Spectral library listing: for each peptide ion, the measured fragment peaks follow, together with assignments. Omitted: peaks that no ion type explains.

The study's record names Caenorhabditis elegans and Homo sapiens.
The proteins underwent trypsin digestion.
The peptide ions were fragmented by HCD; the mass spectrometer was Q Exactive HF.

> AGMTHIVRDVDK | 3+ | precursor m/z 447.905
peak 101.072 I=8 [a2],
peak 104.053 I=22 [immonium M],
peak 110.072 I=100 [immonium H],
peak 129.066 I=10 [b2],
peak 129.103 I=40 [y1-H2O],
peak 130.087 I=26 [y1-NH3],
peak 147.113 I=33 [y1],
peak 262.138 I=7 [y2],
peak 491.277 I=18 [y8^2],
peak 541.802 I=14 [y9^2],
peak 635.834 I=7 [y11^2],
peak 731.406 I=7 [y6],
peak 844.488 I=10 [y7]
Conf.: very high, 99%

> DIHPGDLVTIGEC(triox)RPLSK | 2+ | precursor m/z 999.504
peak 147.113 I=21 [y1],
peak 201.124 I=13 [a2],
peak 234.145 I=16 [y2],
peak 348.168 I=27 [b3-H2O],
peak 366.178 I=100 [b3],
peak 444.282 I=58 [y4],
peak 494.164 I=15 [int. GEC(triox)R],
peak 600.385 I=25 [y5],
peak 635.277 I=12 [b6],
peak 748.367 I=12 [b7],
peak 751.373 I=23 [y6],
peak 816.915 I=20 [y15^2],
peak 847.428 I=23 [b8],
peak 937.439 I=49 [y8],
peak 1043.557 I=12 [b10-H2O],
peak 1050.523 I=18 [y9],
peak 1151.574 I=37 [y10],
peak 1233.609 I=13 [y11-NH3],
peak 1632.822 I=43 [y15]
Conf.: high, 90%